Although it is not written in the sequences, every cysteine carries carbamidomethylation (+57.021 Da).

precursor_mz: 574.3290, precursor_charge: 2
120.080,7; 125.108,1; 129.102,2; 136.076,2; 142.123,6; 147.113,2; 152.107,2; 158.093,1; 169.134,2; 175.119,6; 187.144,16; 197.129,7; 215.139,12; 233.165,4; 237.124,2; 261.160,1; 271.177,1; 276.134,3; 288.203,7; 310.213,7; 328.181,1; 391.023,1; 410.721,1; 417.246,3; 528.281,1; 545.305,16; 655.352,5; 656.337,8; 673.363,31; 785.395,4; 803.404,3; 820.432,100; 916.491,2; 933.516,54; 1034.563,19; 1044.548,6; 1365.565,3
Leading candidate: LTIFQQELR [very strong, 99%]
Modifications: none; Formula: C52H86N14O15; Precursor error: +3.3 ppm; Share of listed intensity explained: 91%
Assignments: 175.119 -> y1, 288.203 -> y2, 417.246 -> y3, 545.305 -> y4, 673.363 -> y5, 820.432 -> y6, 410.721 -> y6++, 933.516 -> y7, 1034.563 -> y8, 215.139 -> b2, 158.093 -> y1-NH3, 271.177 -> y2-NH3, 528.281 -> y4-NH3, 655.352 -> y5-H2O, 656.337 -> y5-NH3, 328.181 -> y5-H2O++, 803.404 -> y6-NH3, 916.491 -> y7-NH3, 197.129 -> b2-H2O, 310.213 -> b3-H2O, 187.144 -> a2, 233.165 -> internal-IF-CO, 261.160 -> internal-IF, 276.134 -> internal-FQ, 120.080 -> immonium F

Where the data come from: Recorded for this sample: organism: Treponema phagedenis; material: cell pellet. The protease used was trypsin. Recorded on Q Exactive.